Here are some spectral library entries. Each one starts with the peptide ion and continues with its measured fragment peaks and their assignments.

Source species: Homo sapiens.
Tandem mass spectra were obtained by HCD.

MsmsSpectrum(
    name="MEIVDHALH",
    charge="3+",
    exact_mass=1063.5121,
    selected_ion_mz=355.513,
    peaks=[(102.056,10,"immonium E"),(104.054,81,"immonium M"),(110.072,89,"immonium H"),(120.081,19),(122.061,5),(129.066,15),(129.103,11),(130.087,7),(136.077,7),(140.071,5),(147.113,11),(156.077,97,"y1"),(170.064,11),(170.118,7),(175.119,10),(185.165,27,"IV-CO internal"),(188.075,31),(197.129,29),(199.181,4),(201.124,7),(209.104,14,"HA internal"),(213.160,5,"IV internal"),(215.104,5,"VD internal"),(215.140,100,"EI-CO internal"),(225.099,5,"DH-CO internal"),(225.124,7,"EI-H2O internal"),(233.096,28,"a2"),(235.108,17),(239.133,26,"y4++"),(243.135,41,"EI internal"),(246.157,5),(251.151,5,"y2-H2O"),(253.094,21,"DH internal"),(261.091,12,"b2"),(269.162,25,"y2"),(296.647,14,"y5++"),(304.178,13),(306.121,7),(322.188,13,"y3-H2O"),(324.131,43,"DHA internal"),(333.178,7),(337.176,6,"y6-H2O++"),(338.244,8),(340.199,24,"y3"),(346.181,19,"y6++"),(352.125,4),(352.162,15,"VDH internal"),(402.723,6,"y7++"),(405.189,5),(409.221,5),(423.200,19,"VDHA internal"),(437.214,19,"DHAL internal"),(446.262,9),(458.239,9,"y8-H2O++"),(477.258,17,"y4"),(508.290,5),(518.274,4),(536.284,18),(548.285,4),(574.275,4,"y5-H2O"),(576.279,7),(592.285,22,"y5"),(647.317,7),(691.354,16,"y6")]
)
ID confidence: confident, 99%